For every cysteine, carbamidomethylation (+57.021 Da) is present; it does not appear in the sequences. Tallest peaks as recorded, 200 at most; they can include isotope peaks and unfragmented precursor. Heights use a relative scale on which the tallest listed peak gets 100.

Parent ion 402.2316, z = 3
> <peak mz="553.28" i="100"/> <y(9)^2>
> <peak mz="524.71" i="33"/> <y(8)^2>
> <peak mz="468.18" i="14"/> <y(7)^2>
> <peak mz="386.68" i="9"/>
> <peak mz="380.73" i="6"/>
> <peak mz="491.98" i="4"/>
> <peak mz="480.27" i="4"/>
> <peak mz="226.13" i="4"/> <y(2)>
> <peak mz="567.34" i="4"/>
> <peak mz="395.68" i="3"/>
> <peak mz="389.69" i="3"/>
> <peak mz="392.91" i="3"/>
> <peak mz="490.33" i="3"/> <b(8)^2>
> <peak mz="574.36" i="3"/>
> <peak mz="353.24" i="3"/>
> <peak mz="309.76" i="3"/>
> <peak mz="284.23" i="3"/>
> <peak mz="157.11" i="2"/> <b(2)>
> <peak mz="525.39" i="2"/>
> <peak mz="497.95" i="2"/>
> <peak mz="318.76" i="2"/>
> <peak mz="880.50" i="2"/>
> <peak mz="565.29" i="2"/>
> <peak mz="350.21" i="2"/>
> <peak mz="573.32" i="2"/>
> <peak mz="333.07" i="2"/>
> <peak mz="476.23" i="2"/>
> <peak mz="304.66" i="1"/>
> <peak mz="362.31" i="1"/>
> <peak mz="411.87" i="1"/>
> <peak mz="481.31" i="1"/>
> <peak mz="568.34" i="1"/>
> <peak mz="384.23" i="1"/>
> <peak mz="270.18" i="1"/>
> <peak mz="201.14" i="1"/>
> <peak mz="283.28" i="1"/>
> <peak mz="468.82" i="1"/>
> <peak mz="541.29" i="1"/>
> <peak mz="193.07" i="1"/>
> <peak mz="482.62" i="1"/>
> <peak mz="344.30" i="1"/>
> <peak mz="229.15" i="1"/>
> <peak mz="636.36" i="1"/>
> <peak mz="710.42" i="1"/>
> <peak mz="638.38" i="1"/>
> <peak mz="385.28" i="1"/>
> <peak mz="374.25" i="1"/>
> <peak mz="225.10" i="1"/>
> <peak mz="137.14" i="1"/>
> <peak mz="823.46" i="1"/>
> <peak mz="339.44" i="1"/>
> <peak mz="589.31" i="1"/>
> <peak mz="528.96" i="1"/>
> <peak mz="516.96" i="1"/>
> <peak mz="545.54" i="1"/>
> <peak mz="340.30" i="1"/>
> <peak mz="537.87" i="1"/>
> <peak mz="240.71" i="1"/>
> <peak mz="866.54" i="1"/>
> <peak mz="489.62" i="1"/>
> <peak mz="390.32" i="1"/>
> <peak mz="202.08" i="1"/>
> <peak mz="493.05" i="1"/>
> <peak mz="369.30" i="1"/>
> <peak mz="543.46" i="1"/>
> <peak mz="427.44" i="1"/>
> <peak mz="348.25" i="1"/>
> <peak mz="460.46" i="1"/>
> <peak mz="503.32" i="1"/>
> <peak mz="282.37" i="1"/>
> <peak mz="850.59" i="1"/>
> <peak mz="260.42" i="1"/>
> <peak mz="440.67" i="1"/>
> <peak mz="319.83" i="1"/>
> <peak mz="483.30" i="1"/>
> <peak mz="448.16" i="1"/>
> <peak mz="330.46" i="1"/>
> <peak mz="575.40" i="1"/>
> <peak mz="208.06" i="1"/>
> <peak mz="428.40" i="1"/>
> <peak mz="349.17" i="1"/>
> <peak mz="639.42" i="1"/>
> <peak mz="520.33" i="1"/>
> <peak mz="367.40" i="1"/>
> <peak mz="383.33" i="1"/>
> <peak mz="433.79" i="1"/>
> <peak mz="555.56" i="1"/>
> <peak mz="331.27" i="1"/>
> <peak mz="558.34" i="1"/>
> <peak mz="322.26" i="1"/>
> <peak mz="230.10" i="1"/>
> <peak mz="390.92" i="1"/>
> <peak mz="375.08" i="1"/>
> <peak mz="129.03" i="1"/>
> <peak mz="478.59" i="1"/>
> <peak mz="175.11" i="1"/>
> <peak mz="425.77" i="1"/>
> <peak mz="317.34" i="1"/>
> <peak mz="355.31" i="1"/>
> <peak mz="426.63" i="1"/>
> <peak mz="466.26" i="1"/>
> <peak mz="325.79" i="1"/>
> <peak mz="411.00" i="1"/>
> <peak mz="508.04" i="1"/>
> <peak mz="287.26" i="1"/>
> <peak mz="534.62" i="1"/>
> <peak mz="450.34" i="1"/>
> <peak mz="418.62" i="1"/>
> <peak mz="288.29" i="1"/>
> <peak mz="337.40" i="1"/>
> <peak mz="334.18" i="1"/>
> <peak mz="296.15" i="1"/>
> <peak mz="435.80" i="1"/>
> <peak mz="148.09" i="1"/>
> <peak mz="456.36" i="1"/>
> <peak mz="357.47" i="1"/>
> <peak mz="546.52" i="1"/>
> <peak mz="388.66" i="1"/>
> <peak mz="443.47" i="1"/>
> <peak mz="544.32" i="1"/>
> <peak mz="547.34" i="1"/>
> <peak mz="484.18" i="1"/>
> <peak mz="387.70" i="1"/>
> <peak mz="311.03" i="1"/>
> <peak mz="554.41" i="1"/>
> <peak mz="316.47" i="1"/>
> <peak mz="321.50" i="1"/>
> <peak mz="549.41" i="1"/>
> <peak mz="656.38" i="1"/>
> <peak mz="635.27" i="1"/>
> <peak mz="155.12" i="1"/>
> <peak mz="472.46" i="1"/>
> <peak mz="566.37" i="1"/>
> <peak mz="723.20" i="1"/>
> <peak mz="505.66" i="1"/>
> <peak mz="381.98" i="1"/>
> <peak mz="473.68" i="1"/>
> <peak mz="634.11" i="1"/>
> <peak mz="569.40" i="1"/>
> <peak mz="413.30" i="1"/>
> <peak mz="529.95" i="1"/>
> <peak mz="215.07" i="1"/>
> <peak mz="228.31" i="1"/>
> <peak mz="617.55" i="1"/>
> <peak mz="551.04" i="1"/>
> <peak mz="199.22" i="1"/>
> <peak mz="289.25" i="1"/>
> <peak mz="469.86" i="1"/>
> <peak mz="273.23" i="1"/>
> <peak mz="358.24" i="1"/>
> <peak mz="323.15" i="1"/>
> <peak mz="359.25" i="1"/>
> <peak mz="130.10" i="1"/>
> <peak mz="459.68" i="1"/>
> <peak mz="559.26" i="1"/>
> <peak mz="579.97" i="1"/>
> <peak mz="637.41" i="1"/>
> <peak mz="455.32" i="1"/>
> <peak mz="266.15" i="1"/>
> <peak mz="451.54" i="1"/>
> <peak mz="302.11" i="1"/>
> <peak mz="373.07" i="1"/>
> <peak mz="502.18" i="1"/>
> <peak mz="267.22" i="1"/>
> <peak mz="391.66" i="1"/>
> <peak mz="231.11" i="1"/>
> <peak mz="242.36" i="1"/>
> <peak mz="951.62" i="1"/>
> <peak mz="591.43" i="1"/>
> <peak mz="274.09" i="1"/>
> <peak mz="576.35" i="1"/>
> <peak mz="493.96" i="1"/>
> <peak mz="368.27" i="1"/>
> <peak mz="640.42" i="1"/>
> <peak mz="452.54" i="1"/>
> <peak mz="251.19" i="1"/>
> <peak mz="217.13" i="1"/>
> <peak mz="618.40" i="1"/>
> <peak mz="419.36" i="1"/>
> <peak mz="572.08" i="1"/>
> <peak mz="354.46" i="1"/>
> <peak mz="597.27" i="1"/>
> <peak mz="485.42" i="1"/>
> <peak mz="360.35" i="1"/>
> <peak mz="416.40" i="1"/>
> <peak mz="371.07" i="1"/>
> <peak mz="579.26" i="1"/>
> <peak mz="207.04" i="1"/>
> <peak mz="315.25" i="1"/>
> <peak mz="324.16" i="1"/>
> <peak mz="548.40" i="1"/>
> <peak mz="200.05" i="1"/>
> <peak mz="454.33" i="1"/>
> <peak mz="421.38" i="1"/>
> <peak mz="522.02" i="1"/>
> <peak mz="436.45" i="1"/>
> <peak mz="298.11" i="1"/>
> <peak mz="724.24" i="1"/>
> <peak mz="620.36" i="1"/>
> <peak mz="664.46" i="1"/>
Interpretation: VGIIR[Label:13C(6)15N(4)]DWEAK[Label:13C(6)15N(2)]
How sure: almost certain
Modifications: a heavy SILAC label on R5 and a heavy SILAC label on K10
Calculated mass: 1203.6731 Da
Error: -0.1 ppm
Backbone bonds with an ion: 4 of 9
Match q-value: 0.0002
Taxon: Staphylococcus aureus
Observed mass: 1203.673 Da

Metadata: The origin of the sample is Staphylococcus aureus subsp. aureus str. Newman. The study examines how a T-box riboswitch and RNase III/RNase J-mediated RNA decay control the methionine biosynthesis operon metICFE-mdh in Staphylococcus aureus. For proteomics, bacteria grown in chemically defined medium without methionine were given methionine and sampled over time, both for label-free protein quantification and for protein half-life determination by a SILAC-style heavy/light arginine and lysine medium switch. Protease: trypsin. Fragmentation method: CID. Fragment tolerance: 0.5 m/z.